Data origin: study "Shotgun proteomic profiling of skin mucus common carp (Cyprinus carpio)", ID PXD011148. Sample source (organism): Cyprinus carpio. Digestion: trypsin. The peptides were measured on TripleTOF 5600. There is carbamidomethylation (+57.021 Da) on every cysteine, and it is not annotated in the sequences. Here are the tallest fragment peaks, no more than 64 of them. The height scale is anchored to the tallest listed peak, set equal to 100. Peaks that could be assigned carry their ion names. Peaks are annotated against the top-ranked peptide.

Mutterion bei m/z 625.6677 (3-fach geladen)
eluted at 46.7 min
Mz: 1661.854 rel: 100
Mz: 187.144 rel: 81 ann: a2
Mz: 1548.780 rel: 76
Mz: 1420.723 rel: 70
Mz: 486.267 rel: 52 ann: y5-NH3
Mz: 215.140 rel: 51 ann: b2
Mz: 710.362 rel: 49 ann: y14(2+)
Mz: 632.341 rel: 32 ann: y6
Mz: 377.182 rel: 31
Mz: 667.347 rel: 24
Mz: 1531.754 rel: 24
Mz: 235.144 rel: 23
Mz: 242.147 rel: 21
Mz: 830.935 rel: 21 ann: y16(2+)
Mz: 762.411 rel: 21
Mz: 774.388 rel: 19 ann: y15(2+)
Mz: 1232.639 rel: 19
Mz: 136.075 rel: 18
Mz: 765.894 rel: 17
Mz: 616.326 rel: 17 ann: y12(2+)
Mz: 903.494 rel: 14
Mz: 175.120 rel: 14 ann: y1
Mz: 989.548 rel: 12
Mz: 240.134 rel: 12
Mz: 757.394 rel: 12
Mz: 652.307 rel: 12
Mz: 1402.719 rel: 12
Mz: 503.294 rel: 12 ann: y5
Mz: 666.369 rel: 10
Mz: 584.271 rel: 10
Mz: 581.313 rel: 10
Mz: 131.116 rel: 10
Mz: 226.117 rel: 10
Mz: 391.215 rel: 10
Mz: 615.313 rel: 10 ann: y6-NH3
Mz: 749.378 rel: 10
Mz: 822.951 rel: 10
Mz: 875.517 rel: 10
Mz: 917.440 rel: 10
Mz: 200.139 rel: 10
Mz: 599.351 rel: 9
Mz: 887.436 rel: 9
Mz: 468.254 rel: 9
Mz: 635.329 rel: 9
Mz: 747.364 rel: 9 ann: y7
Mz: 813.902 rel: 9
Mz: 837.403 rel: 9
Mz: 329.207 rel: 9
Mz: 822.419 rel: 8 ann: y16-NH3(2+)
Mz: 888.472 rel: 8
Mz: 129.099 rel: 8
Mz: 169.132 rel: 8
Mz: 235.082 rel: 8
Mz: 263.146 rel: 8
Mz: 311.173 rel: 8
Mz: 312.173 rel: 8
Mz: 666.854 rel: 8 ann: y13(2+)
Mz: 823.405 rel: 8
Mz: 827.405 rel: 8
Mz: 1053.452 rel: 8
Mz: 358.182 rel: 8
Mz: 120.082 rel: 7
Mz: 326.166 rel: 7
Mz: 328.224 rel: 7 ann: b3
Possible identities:
* TLLQSTAGSLRDEVSAAR: 0.99
Precursor mass error: -2.4 ppm; Share of listed intensity explained: 33%; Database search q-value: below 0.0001